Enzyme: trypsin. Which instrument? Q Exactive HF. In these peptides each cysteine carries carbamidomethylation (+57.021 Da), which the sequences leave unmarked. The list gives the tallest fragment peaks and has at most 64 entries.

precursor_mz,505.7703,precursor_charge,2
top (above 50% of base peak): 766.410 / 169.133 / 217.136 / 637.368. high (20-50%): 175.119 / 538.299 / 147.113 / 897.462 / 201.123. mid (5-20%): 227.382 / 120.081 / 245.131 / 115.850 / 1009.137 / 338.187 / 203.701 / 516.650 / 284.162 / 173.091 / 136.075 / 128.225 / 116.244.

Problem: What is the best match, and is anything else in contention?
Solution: LMEVTVYR (confident)

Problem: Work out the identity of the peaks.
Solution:
766.410  y6
217.136  a2
637.368  y5
175.119  y1
538.299  y4
201.123  int(VT)
245.131  b2
338.187  y2
136.075  Imm-Y

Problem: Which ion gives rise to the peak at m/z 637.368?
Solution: m/z 637.368 is assigned as y5, that is, the last 5 residues (VTVYR), charge 1+.

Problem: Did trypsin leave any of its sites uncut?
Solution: It has none.